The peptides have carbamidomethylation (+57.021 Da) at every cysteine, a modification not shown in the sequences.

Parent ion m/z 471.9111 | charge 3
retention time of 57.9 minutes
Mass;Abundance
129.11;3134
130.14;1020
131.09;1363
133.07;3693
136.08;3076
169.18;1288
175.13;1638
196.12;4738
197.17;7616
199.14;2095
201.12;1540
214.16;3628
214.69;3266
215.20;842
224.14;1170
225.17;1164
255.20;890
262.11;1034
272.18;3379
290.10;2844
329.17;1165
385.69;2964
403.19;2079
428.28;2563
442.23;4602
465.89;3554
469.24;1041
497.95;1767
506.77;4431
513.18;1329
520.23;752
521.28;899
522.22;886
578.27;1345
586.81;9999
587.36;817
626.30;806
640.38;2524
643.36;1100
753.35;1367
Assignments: 175.13: y1 | 272.18: y2 | 428.28: y3 | 214.69: y3(2+) | 329.17: y5(2+) | 385.69: y6(2+) | 442.23: y7(2+) | 506.77: y8(2+) | 586.81: y9(2+) | 643.36: y10(2+) | 255.20: y2-NH3 | 497.95: y8-H2O(2+) | 224.14: b2-H2O | 513.18: b4-H2O | 626.30: b5-H2O | 214.16: a2 | 465.89: precursor-H2O(3+)
Leading candidate: QICELLNDRPR
P(correct): 0.99
Other contenders: -
Modified residues: only the fixed ones | Elemental formula: C58H100N20O19S | Calculated mass: 1412.7194 Da | Error: -5.6 ppm | Explained intensity: 51% | Backbone bonds with an ion: 9 of 10 | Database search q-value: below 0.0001 | Protein match: ENTH domain-containing protein (AB1Y20_006029, A0AB34J237) | Position in protein: 181-191 | Order not fixed by the main ion series: N7-D8

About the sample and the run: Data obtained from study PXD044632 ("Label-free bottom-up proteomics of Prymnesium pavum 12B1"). The sample comes from Prymnesium parvum. Experimental condition: strain: 12B1; material: lyophilized cell pellet; extract: tryptic peptides (urea/SDS lysate). The proteins were cleaved with trypsin. Data were collected with HCD fragmentation on Orbitrap Fusion. Fragments were measured at unit resolution, so match them within 0.5 m/z.